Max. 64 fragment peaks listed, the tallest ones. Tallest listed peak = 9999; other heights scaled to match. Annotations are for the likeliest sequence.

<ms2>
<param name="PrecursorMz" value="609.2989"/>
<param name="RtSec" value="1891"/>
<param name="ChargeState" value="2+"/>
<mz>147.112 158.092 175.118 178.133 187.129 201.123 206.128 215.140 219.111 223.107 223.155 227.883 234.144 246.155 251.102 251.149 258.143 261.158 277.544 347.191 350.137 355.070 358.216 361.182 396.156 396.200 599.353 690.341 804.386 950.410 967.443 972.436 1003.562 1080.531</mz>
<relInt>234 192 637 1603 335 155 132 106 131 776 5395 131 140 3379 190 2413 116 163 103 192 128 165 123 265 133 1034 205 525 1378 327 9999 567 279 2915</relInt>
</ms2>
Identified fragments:
175.118,y1 +R
246.155,y2 +A
361.182,y3 +D
690.341,y6 +TVE
804.386,y7 +N
967.443,y8 +Y
1080.531,y9 +I
251.149,b2 +HI
972.436,b8
158.092,y1-NH3
950.410,y8-NH3
396.200,b3-H2O
223.155,a2
201.123,internal TV
Rank 1: HIYNTVEDAR (confidence 99%)
Mods: none; Error: -0.3 ppm; Matched intensity: 84%; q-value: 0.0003; Precursor neutral mass: 1216.583 Da; Order not fixed by the main ion series: T5-E7

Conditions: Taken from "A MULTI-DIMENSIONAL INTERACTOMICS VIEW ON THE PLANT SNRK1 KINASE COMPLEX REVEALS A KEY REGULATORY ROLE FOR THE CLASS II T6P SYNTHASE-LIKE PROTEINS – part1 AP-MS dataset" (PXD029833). The analysed material came from Arabidopsis thaliana. The proteins were cleaved with trypsin.